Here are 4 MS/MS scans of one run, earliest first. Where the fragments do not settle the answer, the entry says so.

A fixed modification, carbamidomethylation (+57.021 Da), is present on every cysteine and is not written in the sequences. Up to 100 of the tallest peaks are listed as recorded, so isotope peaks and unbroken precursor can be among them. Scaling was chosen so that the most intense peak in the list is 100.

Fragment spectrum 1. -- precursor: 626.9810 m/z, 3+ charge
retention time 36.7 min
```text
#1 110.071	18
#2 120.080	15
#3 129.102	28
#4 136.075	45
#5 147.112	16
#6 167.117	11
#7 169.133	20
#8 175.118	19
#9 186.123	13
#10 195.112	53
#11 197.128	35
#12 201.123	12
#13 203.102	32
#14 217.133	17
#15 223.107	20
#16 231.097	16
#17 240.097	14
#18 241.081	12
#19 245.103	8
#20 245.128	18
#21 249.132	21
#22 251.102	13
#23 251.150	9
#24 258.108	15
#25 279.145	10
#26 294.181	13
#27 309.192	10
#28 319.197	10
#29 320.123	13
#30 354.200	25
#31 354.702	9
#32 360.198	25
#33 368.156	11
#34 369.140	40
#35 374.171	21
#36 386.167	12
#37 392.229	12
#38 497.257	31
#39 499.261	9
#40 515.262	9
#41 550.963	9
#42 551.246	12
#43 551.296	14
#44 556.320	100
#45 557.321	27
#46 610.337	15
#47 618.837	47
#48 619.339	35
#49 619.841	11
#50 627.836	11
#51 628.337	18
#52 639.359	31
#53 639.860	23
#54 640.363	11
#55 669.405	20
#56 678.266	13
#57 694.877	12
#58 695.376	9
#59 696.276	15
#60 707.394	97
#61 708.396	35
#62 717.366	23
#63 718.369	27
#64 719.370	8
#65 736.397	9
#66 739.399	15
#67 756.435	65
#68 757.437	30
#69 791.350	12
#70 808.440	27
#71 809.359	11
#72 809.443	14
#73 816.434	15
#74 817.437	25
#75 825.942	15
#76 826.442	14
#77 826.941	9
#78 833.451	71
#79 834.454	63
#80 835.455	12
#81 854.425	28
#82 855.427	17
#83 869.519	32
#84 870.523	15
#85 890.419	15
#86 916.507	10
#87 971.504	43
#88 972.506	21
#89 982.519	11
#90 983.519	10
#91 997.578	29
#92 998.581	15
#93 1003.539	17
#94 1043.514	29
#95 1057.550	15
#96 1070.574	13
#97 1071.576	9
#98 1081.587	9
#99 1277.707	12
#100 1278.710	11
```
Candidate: [Acetyl]-QHDLCIVYTPLHGAGR
ID confidence: 0.80
Fragment ions: 175.12 = y_1, 360.20 = y_4, 497.26 = y_5, 249.13 = y_5 2+, 610.34 = y_6, 707.39 = y_7, 354.20 = y_7 2+, 808.44 = y_8, 971.50 = y_9, 1070.57 = y_10, 696.28 = b_5, 809.36 = b_6, 678.27 = b_5-H2O, 791.35 = b_6-H2O, 890.42 = b_7-H2O, 110.07 = imm H, 136.08 = imm Y, 354.70 = y_7 2+ 13C, 708.40 = y_7 13C, 809.44 = y_8 13C, 972.51 = y_9 13C, 1071.58 = y_10 13C

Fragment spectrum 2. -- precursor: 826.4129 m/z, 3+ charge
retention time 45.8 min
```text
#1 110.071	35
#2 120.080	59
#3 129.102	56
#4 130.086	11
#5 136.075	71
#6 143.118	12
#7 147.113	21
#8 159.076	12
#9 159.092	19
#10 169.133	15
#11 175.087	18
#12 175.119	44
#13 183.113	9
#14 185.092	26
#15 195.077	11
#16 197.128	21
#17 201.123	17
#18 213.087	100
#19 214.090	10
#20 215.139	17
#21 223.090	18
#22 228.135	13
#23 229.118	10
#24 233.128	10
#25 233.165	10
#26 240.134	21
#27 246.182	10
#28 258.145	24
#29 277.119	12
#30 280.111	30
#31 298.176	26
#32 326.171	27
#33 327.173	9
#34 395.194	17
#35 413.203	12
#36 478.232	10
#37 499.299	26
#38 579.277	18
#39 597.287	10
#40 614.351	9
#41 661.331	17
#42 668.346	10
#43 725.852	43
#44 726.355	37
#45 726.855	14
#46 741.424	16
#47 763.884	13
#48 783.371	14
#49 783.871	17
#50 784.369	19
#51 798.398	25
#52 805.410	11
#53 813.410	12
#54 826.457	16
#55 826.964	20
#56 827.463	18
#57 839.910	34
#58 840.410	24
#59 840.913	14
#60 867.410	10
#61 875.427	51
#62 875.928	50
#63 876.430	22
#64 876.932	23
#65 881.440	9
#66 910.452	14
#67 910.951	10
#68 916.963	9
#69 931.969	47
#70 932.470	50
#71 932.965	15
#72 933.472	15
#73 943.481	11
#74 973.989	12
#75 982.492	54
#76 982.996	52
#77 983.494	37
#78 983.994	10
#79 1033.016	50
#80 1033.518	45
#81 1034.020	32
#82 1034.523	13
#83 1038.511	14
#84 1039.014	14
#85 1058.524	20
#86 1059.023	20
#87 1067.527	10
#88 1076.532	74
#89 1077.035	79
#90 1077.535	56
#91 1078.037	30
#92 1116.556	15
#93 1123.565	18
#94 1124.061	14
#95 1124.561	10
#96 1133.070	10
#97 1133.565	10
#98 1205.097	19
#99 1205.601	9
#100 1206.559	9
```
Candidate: [Delta:H(2)C(2)]-EGLSTTLALDEYFGRPHQNFR
ID confidence: 0.85
Modified residues: an acetaldehyde adduct on the N-terminus; Residues whose order the peaks leave open: E1-G2, Y12-R15, P16-F20
Fragment ions: 175.12 = y_1, 798.40 = y_6, 661.33 = y_10 2+, 725.85 = y_11 2+, 783.37 = y_12 2+, 839.91 = y_13 2+, 875.43 = y_14 2+, 931.97 = y_15 2+, 982.49 = y_16 2+, 1033.02 = y_17 2+, 1076.53 = y_18 2+, 1133.07 = y_19 2+, 213.09 = b_2, 326.17 = b_3, 413.20 = b_4, 1067.53 = y_18-H2O 2+, 195.08 = b_2-H2O, 395.19 = b_4-H2O, 597.29 = b_6-H2O, 185.09 = a_2, 298.18 = a_3, 183.11 = LS-H2O internal, 197.13 = TL-H2O internal, 201.12 = LS internal, 215.14 = TL internal, 229.12 = LD internal, 240.13 = GLS-H2O internal, 258.15 = GLS internal, 110.07 = imm H, 120.08 = imm F, 136.08 = imm Y, 214.09 = b_2 13C, 327.17 = b_3 13C, 726.36 = y_11 2+ 13C, 726.86 = y_11 2+ 13C2, 783.87 = y_12 2+ 13C, 784.37 = y_12 2+ 13C2, 840.41 = y_13 2+ 13C, 840.91 = y_13 2+ 13C2, 875.93 = y_14 2+ 13C, 876.43 = y_14 2+ 13C2, 876.93 = y_14 2+ 13C3, 932.47 = y_15 2+ 13C, 932.97 = y_15 2+ 13C2, 933.47 = y_15 2+ 13C3, 983.00 = y_16 2+ 13C, 983.49 = y_16 2+ 13C2, 983.99 = y_16 2+ 13C3, 1033.52 = y_17 2+ 13C, 1034.02 = y_17 2+ 13C2, 1034.52 = y_17 2+ 13C3, 1077.04 = y_18 2+ 13C, 1077.54 = y_18 2+ 13C2, 1078.04 = y_18 2+ 13C3, 1133.57 = y_19 2+ 13C

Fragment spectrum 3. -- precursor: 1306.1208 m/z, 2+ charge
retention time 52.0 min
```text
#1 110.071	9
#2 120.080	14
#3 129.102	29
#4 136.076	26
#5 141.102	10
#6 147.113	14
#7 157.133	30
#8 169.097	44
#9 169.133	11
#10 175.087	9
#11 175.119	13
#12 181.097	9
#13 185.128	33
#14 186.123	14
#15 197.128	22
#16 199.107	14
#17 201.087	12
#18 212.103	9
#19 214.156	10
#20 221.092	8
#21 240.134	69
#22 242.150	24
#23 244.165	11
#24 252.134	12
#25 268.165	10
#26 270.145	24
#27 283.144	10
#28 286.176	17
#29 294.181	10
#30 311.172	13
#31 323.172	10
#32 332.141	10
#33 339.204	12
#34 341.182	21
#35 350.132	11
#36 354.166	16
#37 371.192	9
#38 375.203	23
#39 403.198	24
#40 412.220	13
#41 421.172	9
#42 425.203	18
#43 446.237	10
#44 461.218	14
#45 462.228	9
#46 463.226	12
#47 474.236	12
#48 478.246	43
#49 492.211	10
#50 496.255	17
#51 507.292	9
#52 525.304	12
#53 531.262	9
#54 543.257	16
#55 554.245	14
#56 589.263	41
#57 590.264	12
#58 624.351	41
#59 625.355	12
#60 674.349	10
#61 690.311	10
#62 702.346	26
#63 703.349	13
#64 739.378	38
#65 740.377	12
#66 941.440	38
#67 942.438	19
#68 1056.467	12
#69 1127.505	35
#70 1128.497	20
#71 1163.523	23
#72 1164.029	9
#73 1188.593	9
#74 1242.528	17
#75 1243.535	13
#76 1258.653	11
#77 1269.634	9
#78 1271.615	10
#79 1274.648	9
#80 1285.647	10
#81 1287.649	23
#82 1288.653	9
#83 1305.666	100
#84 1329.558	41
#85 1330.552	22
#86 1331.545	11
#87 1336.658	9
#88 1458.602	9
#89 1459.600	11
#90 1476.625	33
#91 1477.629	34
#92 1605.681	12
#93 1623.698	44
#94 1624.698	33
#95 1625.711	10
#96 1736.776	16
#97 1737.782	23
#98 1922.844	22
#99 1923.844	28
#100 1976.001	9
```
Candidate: AITPAAYGEIFFSDSDSDDKWFK with an M+1 precursor
ID confidence: 0.90
Modified residues: none; Residues whose order the peaks leave open: A1-I2, P4-A6, G8-E9, S15-W21
Fragment ions: 147.11 = y_1, 294.18 = y_2, 1127.51 = y_9, 1242.53 = y_10, 1329.56 = y_11, 1476.63 = y_12, 1623.70 = y_13, 1736.78 = y_14, 1922.84 = y_16, 185.13 = b_2, 286.18 = b_3, 525.30 = b_6, 129.10 = y_1-H2O, 1459.60 = y_12-NH3, 1605.68 = y_13-H2O, 268.17 = b_3-H2O, 507.29 = b_6-H2O, 157.13 = a_2, 240.13 = PAA internal, 252.13 = TPA-H2O internal, 270.15 = TPA internal, 341.18 = TPAA internal, 350.13 = YGE internal, 403.20 = PAAY internal, 421.17 = AYGE internal, 589.26 = PAAYGE internal, 120.08 = imm F, 136.08 = imm Y, 590.26 = PAAYGE internal 13C, 1243.54 = y_10 13C, 1330.55 = y_11 13C, 1331.55 = y_11 13C2, 1477.63 = y_12 13C, 1624.70 = y_13 13C, 1625.71 = y_13 13C2, 1737.78 = y_14 13C, 1923.84 = y_16 13C

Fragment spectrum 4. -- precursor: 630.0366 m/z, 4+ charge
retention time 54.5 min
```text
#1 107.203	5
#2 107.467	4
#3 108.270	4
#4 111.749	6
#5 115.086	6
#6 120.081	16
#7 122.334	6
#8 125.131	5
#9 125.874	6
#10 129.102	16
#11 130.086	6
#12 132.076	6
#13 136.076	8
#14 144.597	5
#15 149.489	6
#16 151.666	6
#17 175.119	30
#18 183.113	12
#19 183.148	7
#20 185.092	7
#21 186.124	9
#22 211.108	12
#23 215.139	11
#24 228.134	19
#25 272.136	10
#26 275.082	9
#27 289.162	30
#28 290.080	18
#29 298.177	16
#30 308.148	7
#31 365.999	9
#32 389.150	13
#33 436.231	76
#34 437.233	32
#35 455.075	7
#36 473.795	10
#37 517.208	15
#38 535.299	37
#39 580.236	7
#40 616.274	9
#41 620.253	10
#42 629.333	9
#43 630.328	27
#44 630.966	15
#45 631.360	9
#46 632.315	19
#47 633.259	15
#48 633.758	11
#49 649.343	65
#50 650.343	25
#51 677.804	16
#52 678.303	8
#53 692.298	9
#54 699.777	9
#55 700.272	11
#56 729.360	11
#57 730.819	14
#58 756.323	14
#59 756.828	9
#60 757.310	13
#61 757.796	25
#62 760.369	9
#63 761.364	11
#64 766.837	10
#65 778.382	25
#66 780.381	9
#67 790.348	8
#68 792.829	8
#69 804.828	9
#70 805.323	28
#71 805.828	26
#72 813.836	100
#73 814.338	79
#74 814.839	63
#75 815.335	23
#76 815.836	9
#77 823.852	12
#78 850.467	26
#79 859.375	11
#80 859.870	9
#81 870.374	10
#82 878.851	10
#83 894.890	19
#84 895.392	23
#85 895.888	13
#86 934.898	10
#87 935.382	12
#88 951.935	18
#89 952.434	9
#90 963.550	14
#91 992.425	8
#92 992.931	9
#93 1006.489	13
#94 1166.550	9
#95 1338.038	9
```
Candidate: LNCEVIAADATSVEDLENVFNR and a calcium ion in place of two protons (+37.947 Da), position not fixed by the fragments
ID confidence: 0.90
Fragment ions: 175.12 = y_1, 289.16 = y_2, 436.23 = y_3, 535.30 = y_4, 649.34 = y_5, 778.38 = y_6, 1006.49 = y_8, 730.82 = y_12 2+, 823.85 = y_14 2+, 859.38 = y_15 2+, 894.89 = y_16 2+, 228.13 = b_2, 517.21 = b_4, 616.27 = b_5, 729.36 = b_6, 272.14 = y_2-NH3, 632.32 = y_5-NH3, 760.37 = y_6-H2O, 761.36 = y_6-NH3, 211.11 = b_2-NH3, 275.08 = NC internal, 290.08 = CE internal, 389.15 = CEV internal, 120.08 = imm F, 437.23 = y_3 13C, 650.34 = y_5 13C, 859.87 = y_15 2+ 13C, 895.39 = y_16 2+ 13C, 895.89 = y_16 2+ 13C2

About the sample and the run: Species of origin: Prevotella intermedia ATCC 25611 = DSM 20706. Anaerobic culture 24 h; membrane, vesicle and culture fluid fractions; partial TFMS deglycosylation; SDS-PAGE into 12 gel segments, in-gel trypsin digestion; nanoLC-MS/MS on Orbitrap Fusion Lumos with FAIMS (-25/-45 V), HCD and targeted CID. The protein sample was treated with trypsin for digestion. Mass spectrometer used: Orbitrap Fusion Lumos.